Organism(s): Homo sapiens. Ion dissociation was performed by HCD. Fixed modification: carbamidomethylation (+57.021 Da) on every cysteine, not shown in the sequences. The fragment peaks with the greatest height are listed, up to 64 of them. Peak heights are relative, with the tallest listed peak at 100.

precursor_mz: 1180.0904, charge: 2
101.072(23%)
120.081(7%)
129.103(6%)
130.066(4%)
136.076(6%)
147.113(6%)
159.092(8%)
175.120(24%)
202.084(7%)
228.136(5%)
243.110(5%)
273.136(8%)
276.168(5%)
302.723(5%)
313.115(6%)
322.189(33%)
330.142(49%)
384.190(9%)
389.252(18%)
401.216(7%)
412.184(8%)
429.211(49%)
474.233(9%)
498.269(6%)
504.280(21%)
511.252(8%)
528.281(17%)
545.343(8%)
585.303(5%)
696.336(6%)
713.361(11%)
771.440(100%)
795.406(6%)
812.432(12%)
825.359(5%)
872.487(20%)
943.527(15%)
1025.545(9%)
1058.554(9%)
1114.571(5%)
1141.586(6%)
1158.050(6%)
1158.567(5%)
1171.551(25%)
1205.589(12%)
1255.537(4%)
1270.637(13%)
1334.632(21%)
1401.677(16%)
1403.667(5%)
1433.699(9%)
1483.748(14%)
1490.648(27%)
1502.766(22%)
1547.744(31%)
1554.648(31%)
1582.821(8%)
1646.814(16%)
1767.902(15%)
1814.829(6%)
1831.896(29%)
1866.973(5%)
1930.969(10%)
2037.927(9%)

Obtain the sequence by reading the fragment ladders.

The precursor, m/z 1180.0904 with charge state 2+, has neutral mass 2358.166 Da.

y series read C-terminus first; origin at water plus a proton (19.018):
y1 175.120: +156.102 = R
y2 276.168: +101.048 = T
y3 389.252: +113.084 = L/I
y4 504.280: +115.028 = D
y? 771.440: +267.160 = residues not identified by this step
y? 872.487: +101.047 = T
y? 943.527: +71.040 = A
y? 1058.554: +115.027 = D
y? 1205.589: +147.035 = M(+15.99)
y? 1334.632: +129.043 = E
y? 1433.699: +99.067 = V
y? 1547.744: +114.045 = N
y? 1646.814: +99.070 = V
y? 1831.896: +185.082 = maybe A + N, or G + Q; order not shown
y? 1930.969: +99.073 = V
From the last y ion to the intact peptide (MH+): 428.20 = residues not identified by this step

Series: b; read from: N-terminus; start: a proton (1.007):
b2 202.084: +201.077 = maybe N + S; order not shown
b3 330.142: +128.058 = Q
b4 429.211: +99.069 = V
b5 528.281: +99.070 = V
b6 585.303: +57.022 = G
b7 713.361: +128.058 = Q
b8 812.432: +99.071 = V
b10 1025.545: +213.113 = maybe G + R, or N + V; order not shown

These singly charged ions give only part of the sequence: [201.077]QVVGQVNVEM[Oxidation]DAT[267.160]DLTR. Leu and Ile weigh the same, so both are written L.

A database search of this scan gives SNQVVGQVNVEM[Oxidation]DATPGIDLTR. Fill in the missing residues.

SN weighs 201.075, for the gap of 201.077.
PGI weighs 267.158, for the gap of 267.160.
Peptide mass: 2358.149 Da (calculated).

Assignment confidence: 99%
Interpreted peaks: 101.07: immonium Q | 175.12: y1 | 202.08: b2 | 228.14: int QV | 243.11: int NQ | 276.17: y2 | 313.12: b3-NH3 | 330.14: b3 | 389.25: y3 | 401.22: a4 | 412.18: b4-NH3 | 429.21: b4 | 504.28: y4 | 511.25: b5-NH3 | 528.28: b5 | 585.30: b6 | 696.34: b7-NH3 | 713.36: b7 | 771.44: y7 | 795.41: b8-NH3 | 812.43: b8 | 872.49: y8 | 943.53: y9 | 1025.55: b10 | 1058.55: y10 | 1141.59: y11-CH4SO | 1205.59: y11 | 1270.64: y12-CH4SO | 1334.63: y12 | 1433.70: y13 | 1483.75: y14-CH4SO | 1547.74: y14 | 1582.82: y15-CH4SO | 1646.81: y15 | 1767.90: y17-CH4SO | 1831.90: y17 | 1866.97: y18-CH4SO | 1930.97: y18